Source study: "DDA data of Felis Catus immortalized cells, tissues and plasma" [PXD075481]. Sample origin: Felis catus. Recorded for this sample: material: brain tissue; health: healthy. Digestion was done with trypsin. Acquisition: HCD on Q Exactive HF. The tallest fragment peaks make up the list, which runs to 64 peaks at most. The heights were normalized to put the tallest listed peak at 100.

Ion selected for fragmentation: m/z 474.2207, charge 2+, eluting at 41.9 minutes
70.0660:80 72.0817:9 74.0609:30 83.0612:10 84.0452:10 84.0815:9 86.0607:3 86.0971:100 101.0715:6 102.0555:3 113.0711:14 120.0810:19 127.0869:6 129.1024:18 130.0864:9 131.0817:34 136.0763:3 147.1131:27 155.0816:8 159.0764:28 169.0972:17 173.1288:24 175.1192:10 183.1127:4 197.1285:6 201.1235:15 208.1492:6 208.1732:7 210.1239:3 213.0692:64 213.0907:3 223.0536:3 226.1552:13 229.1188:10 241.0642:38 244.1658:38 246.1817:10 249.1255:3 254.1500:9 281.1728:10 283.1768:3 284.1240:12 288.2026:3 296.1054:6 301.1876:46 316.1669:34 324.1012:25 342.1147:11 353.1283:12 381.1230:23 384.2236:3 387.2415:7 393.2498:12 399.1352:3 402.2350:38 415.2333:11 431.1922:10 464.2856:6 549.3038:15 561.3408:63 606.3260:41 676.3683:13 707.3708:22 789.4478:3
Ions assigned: 147.1131 y1, 244.1658 y2, 301.1876 y3, 402.2350 y4, 549.3038 y5, 606.3260 y6, 707.3708 y7, 241.0642 b2, 342.1147 b3, 399.1352 b4, 129.1024 y1-H2O, 130.0864 y1-NH3, 226.1552 y2-H2O, 283.1768 y3-H2O, 384.2236 y4-H2O, 223.0536 b2-H2O, 324.1012 b3-H2O, 381.1230 b4-H2O, 213.0692 a2, 127.0869 int(GP-CO), 131.0817 int(TG-CO), 155.0816 int(GP), 159.0764 int(TG), 249.1255 int(FT), 70.0660 Imm-P, 74.0609 Imm-T, 84.0815 Imm-K-NH3, 120.0810 Imm-F
Best candidate: C(+39.99)PTGFTGPK
Assignment confidence: 75%
Alternatives: anything else (25%)
Measured neutral mass: 946.427 Da